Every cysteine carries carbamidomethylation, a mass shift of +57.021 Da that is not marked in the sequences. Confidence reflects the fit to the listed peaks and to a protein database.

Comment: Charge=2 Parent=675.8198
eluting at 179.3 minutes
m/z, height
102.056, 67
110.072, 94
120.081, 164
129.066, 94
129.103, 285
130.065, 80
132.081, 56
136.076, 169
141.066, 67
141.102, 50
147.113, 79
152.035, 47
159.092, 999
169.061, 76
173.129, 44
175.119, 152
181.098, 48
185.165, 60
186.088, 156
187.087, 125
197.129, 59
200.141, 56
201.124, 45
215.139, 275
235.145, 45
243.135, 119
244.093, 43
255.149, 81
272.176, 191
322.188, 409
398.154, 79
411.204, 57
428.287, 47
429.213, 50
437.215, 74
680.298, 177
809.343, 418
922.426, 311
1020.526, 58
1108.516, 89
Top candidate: ELWIEQDDFR
Est. probability: 99%
Other contenders: -
Modifications: none
Calculated monoisotopic mass: 1349.6252 Da
Precursor mass error: -0.1 ppm
Source protein: Glutamine--tRNA ligase (glnS, Q7WGA6)
Observed mass: 1349.625 Da
Annotated peaks: 175.119 = y1 +R, 322.188 = y2 +F, 437.215 = y3 +D, 680.298 = y5 +QD, 809.343 = y6 +E, 922.426 = y7 +I, 1108.516 = y8 +W, 243.135 = b2 +EL, 429.213 = b3 +W, 411.204 = b3-18, 102.056 = a1, 215.139 = a2, 244.093 = internal-QD, 120.081 = Imm-F, 159.092 = Imm-W

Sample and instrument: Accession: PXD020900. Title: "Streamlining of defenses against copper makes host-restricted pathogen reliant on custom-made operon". In terms of species, the sample is from Bordetella bronchiseptica. Proteolytic enzyme: trypsin. Measured on Q Exactive.